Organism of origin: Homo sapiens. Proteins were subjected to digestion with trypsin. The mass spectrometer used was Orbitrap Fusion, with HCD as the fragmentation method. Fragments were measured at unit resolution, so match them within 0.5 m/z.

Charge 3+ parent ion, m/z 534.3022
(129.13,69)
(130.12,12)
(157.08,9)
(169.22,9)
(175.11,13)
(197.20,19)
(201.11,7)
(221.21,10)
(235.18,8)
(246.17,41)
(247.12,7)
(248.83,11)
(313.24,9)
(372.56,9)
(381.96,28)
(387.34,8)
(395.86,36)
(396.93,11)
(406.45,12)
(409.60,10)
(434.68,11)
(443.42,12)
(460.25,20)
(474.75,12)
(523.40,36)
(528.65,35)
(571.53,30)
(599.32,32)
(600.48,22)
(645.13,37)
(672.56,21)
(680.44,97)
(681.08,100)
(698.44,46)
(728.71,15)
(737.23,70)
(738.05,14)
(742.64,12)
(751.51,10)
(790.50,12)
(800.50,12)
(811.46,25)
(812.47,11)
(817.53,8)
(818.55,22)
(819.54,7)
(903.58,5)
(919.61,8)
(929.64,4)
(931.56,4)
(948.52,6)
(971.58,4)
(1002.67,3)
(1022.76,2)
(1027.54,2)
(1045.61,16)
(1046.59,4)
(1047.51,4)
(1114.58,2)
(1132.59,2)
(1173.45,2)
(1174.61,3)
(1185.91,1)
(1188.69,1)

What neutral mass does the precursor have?
Multiplying (m/z − 1.00728) by 3 gives a neutral mass of 1599.885 Da.

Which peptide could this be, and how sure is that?
VGTKGIPHLVTHDAR
Est. probability: 0.99

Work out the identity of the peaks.
175.11 -> y1+ | 246.17 -> y2+ | 599.32 -> y5+ | 698.44 -> y6+ | 811.46 -> y7+ | 406.45 -> y7++ | 948.52 -> y8+ | 474.75 -> y8++ | 1045.61 -> y9+ | 523.40 -> y9++ | 672.56 -> y12++ | 751.51 -> y14++ | 157.08 -> b2+ | 790.50 -> b8+ | 395.86 -> b8++ | 903.58 -> b9+ | 1002.67 -> b10+ | 931.56 -> y8-NH3+ | 742.64 -> y14-H2O++ | 129.13 -> a2+ | 443.42 -> b9-H2O++ or b5+ | 528.65 -> parent-H2O+++ | 812.47 -> y7+ isotope | 1046.59 -> y9+ isotope

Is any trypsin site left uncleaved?
Yes, 1; the enzyme did not cut after K4.